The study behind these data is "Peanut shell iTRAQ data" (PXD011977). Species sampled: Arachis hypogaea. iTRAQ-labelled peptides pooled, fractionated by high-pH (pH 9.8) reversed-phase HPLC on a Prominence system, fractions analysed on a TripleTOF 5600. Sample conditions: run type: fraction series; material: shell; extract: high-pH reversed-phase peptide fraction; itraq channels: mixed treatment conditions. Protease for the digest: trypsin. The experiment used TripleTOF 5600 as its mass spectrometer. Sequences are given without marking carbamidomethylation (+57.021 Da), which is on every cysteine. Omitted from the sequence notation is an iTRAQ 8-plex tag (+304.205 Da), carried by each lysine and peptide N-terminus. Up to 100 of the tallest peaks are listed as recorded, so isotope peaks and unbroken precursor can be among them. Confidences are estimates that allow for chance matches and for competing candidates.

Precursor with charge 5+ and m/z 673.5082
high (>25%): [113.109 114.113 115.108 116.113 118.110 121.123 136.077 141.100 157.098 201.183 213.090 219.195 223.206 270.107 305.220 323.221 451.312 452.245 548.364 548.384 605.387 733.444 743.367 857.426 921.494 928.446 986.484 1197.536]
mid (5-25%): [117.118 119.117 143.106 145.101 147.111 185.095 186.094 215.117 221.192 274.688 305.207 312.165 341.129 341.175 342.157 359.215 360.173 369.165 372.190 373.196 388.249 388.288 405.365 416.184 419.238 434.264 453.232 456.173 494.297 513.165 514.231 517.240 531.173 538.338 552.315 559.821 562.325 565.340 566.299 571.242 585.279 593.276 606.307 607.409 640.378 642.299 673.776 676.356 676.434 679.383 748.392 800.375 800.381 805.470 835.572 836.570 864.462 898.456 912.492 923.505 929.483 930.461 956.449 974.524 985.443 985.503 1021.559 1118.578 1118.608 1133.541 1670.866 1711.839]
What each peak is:
mz,ion
113.11,reporter ion
114.11,reporter ion
115.11,reporter ion
116.11,reporter ion
117.12,reporter ion
118.11,reporter ion
119.12,reporter ion
136.08,imm. Y
270.11,int GPD
274.69,y2++
451.31,y1
452.25,b1
548.36,y2
605.39,y3
676.43,y4
733.44,y5
743.37,b3
800.38,b4
857.43,b5
928.45,b6
1021.56,y9
1118.61,y10
1133.54,b9-CH4SO
1197.54,b9
Assignment: M[+15.9949]YQGGAGPDVGGAGAGDDDYAPSGGSGAGPK
Estimated confidence: 90%
Precursor error: -15.6 ppm; Share of listed intensity explained: 40%; Backbone bonds with an ion: 13 of 30; From protein: Heat shock cognate 70 kDa protein (Ahy_A06g027863, A0A445CQ19); Residues: 485-515; Organism: Arachis hypogaea